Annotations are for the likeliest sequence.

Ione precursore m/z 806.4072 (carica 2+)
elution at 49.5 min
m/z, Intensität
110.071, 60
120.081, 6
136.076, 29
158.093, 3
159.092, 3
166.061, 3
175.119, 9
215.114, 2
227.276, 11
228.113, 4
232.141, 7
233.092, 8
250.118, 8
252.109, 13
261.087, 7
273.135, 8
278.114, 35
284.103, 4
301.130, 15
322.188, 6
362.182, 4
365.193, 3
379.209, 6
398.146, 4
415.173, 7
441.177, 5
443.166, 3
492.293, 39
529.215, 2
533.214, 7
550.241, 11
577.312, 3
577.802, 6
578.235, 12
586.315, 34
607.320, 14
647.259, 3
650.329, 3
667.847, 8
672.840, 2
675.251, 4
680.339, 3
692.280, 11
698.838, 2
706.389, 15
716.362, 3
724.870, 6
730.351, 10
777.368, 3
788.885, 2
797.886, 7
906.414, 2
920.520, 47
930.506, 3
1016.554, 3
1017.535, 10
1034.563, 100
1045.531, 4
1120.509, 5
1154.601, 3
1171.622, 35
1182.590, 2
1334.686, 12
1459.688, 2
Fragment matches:
  175.119 y1+ +R
  232.141 y2+ +G
  379.209 y3+ +F
  492.293 y4+ +L
  607.320 y5+ +D
  706.389 y6+ +V
  920.520 y8+ +LT
  1034.563 y9+ +N
  1171.622 y10+ +H
  586.315 y10++
  1334.686 y11+ +Y
  667.847 y11++
  724.870 y12++ +N
  278.114 b2+ +YN
  441.177 b3+ +Y
  578.235 b4+ +H
  692.280 b5+ +N
  906.414 b7+ +LT
  1120.509 b9+ +VD
  158.093 y1-NH3+
  215.114 y2-NH3+
  362.182 y3-NH3+
  1016.554 y9-H2O+
  1017.535 y9-NH3+
  1154.601 y10-NH3+
  577.312 y10-H2O++
  577.802 y10-NH3++
  716.362 y12-NH3++
  261.087 b2-NH3+
  675.251 b5-NH3+
  250.118 a2+
  550.241 a4+
  797.886 precursor-NH3++
  252.109 internal-HN
  273.135 internal-YH-CO
  301.130 internal-YH
  365.193 internal-HNL
  415.173 internal-NYH
  529.215 internal-NYHN
  110.071 imm H
  120.081 imm F
  136.076 imm Y
Best candidate: YNYHNLTVDLFGR - 90%
Modified residues: none | Formula: C74H106N20O21 | Cleavages seen: 11 of 12 | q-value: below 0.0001

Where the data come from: Protease for the digest: trypsin. Peptides were fragmented with HCD.